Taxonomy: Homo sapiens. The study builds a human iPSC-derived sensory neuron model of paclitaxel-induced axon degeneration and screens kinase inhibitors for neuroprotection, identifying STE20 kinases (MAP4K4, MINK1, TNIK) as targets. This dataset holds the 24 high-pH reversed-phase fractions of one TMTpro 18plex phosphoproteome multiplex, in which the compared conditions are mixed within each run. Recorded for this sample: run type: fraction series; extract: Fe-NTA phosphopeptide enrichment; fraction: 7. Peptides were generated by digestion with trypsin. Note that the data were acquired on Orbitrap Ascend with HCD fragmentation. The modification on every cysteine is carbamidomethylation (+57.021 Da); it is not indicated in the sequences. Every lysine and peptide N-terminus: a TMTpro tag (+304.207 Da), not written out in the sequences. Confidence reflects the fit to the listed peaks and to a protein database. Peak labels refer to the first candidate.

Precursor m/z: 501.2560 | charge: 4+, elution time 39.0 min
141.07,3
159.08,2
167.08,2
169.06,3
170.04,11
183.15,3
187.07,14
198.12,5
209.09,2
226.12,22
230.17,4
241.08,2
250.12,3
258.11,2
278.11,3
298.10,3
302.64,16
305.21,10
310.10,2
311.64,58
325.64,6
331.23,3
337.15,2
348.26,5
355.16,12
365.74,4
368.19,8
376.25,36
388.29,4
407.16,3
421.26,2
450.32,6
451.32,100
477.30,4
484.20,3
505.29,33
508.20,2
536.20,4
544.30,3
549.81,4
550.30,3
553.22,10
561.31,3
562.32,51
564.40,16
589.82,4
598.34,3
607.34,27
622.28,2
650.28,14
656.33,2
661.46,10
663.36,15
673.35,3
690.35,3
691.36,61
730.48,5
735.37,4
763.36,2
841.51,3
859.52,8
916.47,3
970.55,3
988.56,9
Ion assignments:
internal-EG-CO 159.08
internal-EG-H2O 169.06
internal-EG 187.07
internal-PQ-CO 198.12
internal-PQ 226.12
internal-QE 258.11
intact tag 305.21
y3^2 331.23
internal-EPQ-H2O 337.15
a1 348.26
internal-EPQ 355.16
y4-H3PO4^2 365.74
b1 376.25
y1 451.32
a2 477.30
internal-EPQE 484.20
b2 505.29
b3-H2O 544.30
b3 562.32
y2 564.40
y8-H3PO4^2 607.34
y8^2 656.33
y3 661.46
a4 663.36
b4-H2O 673.35
b4 691.36
y4-H3PO4 730.48
y5-H3PO4 859.52
b6 916.47
y6-H3PO4 988.56
Best candidate: AEGEPQEES(ph)PLK [near certain, 99%]
Modifications: phosphorylation on S9 | Chemical formula: C71[13C]14H139N16[15N]4O32P | Calculated monoisotopic mass: 2000.9953 Da | Matched intensity: 70% | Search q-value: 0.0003 | Protein: Bcl-2-associated transcription factor 1 (BCLAF1, Q9NYF8) | Position in protein: 169-180 | Organism: Homo sapiens